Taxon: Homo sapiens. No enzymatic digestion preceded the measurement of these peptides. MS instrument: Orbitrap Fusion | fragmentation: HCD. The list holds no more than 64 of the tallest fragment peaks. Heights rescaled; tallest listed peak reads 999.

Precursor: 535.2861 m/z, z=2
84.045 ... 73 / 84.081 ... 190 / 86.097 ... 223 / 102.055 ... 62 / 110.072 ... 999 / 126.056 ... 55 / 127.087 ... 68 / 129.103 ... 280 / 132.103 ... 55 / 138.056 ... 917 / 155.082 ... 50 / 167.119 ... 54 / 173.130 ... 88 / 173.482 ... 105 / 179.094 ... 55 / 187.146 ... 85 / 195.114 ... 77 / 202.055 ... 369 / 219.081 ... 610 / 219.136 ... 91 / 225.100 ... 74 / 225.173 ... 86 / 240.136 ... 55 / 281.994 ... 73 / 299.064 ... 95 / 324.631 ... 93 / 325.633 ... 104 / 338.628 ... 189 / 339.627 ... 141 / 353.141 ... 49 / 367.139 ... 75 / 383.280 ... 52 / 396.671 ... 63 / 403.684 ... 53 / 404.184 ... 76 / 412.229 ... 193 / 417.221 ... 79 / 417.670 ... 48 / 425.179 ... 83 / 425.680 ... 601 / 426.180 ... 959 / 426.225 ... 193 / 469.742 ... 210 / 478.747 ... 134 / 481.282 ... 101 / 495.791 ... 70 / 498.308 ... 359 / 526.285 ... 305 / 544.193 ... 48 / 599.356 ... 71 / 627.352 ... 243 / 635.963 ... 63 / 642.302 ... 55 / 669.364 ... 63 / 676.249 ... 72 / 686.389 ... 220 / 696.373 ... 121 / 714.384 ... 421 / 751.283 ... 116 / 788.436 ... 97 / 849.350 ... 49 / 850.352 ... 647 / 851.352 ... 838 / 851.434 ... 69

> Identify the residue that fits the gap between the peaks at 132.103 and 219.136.
The gap equals 87.033 and corresponds to serine (S), which has a residue mass of 87.032.

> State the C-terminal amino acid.
The residue is leucine or isoleucine (L/I).

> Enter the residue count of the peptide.
9 residues.

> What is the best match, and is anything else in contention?
RILDESHSI
Match probability: 0.99

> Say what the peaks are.
84.045: imm E-H2O | 86.097: imm L/I | 102.055: imm E | 110.072: imm H | 132.103: y1 | 219.136: y2 | 383.280: b3 | 417.221: b7-H2O++ | 426.225: b7++ | 469.742: b8++ | 481.282: b4-NH3 | 498.308: b4 | 526.285: precursor-H2O++ | 599.356: a5 | 627.352: b5 | 686.389: a6 | 696.373: b6-H2O | 714.384: b6

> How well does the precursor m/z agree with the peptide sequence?
By calculation the m/z is 535.2855, which means an error of +1.2 ppm.